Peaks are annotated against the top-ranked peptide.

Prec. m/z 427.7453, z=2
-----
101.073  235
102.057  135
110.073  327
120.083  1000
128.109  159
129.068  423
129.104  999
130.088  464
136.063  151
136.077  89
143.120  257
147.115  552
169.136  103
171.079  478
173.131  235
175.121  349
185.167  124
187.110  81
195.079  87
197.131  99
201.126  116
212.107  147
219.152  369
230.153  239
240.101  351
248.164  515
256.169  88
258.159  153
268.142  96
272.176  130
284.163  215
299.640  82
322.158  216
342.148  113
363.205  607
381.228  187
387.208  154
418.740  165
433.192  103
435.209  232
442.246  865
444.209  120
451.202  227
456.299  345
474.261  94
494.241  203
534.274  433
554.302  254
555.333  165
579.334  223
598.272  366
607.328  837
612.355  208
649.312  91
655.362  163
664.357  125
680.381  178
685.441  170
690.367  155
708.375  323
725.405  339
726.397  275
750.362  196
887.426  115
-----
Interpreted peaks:
y1-H2O+	129.104
b5+	607.328
y1+	147.115
y2+	248.164
y1-NH3+	130.088
b6+	708.375
y2-H2O+	230.153
Q immonium	101.073
a5+	579.334
y5-H2O+	612.355
b3+	381.228
a6+	680.381
p-H2O++	418.740
b6-H2O+	690.367
E immonium	102.057
a2+	197.131
y4+	474.261
Best hit: [Gln->pyro-Glu]-QLRPETK (90%)
Mods: cyclisation to pyroglutamate on the N-terminus | Molecular formula: C37H63N11O12 | Monoisotopic mass: 853.4658 Da | Precursor mass error: +12.0 ppm | Backbone bonds with an ion: 3 of 6 | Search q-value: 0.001 | Order taken from the database: Q1-R3, P4-E5

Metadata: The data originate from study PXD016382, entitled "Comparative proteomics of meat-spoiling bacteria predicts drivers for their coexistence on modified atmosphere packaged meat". Sample details: material: bacterial cells; medium: meat simulation medium; time: exponential growth phase. Peptides were produced with trypsin as the protease. Instrument = Q Exactive HF-X; fragmentation = HCD.